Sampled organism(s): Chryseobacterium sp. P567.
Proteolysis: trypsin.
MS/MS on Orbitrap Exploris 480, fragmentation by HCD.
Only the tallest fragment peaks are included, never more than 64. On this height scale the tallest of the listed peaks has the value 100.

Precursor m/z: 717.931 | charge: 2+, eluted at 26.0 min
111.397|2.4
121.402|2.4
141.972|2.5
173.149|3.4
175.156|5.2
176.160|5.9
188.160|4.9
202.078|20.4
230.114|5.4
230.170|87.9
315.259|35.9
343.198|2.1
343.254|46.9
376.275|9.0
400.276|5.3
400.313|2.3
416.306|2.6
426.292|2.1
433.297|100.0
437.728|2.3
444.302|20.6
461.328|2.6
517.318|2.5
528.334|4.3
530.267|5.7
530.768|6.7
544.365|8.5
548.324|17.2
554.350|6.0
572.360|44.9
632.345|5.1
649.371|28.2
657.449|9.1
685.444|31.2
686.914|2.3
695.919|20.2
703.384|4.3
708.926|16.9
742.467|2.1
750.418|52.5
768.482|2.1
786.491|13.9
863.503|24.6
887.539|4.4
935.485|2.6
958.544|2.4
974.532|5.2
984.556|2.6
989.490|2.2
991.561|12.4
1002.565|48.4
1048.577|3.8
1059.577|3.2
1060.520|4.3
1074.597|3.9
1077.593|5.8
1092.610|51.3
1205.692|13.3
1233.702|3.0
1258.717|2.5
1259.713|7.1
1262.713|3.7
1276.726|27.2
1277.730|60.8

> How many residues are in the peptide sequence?
The peptide has 9 residues.

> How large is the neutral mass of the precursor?
With 1.00728 as the proton mass, (m/z − 1.00728) × 2 = 1433.847 Da.

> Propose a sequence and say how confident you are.
[+229.1629]-ITQITTDGK[+229.1629], probability 99%

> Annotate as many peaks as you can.
376.275	y1
433.297	y2
548.324	y3
649.371	y4
750.418	y5
863.503	y6
991.561	y7
1092.610	y8
343.254	b1
444.302	b2
572.360	b3
685.444	b4
786.491	b5
887.539	b6
1002.565	b7
632.345	y4-NH3
974.532	y7-NH3
1074.597	y8-H2O
426.292	b2-H2O
554.350	b3-H2O
768.482	b5-H2O
984.556	b7-H2O
315.259	a1
416.306	a2
544.365	a3
657.449	a4
708.926	precursor-H2O(2+)
230.114	internal-TQ
343.198	internal-TQI
230.170	whole tag

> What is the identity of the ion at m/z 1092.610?
It is y8 at m/z 1092.610: the last 8 residues (TQITTDGK), charge 1+.